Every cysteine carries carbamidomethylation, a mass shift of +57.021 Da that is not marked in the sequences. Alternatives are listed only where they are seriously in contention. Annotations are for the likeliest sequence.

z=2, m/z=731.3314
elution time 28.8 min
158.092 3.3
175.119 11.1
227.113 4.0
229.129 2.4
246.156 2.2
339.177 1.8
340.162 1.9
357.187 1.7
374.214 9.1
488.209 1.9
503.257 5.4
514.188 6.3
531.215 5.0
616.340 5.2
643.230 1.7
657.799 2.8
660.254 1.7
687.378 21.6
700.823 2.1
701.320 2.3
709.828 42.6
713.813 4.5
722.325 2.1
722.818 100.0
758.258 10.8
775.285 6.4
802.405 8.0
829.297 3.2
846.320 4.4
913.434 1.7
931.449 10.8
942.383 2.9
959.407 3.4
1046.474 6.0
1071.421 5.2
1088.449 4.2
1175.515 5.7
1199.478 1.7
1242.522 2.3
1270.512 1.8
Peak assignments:
y1-NH3: 158.092
y1: 175.119
y2-NH3: 229.129
y2: 246.156
y3-NH3: 357.187
y3: 374.214
y4: 503.257
b4-NH3: 514.188
b4: 531.215
y5: 616.340
b5-NH3: 643.230
y11-NH3^2: 657.799
b5: 660.254
y6: 687.378
precursor-H2O^2: 722.325
precursor-NH3^2: 722.818
b6-NH3: 758.258
b6: 775.285
y7: 802.405
b7-NH3: 829.297
b7: 846.320
y8-H2O: 913.434
y8: 931.449
b8-NH3: 942.383
b8: 959.407
y9: 1046.474
b9-NH3: 1071.421
b9: 1088.449
y10: 1175.515
b10-NH3: 1199.478
b11-NH3: 1270.512
Interpretation: (+43.01)-SREDEDALEQAR
Confidence in the match: secure
Also possible: none
Elemental formula: C56H92N20O26
Calculated monoisotopic mass: 1460.6492 Da
Explained intensity: 80%
Bond coverage: 10 of 11
Measured neutral mass: 1460.648 Da
Residues the ladder does not order: S1-R2

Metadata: The sample derives from Homo sapiens. Experimental condition: clinical group: histologically normal; time: adult; material: CD4+ T cells; extract: basic reversed-phase peptide fractionation; method: basic reversed-phase fractionation, LTQ Orbitrap Elite; fraction: 13. Digestion was done with trypsin. The experiment used HCD for fragmentation.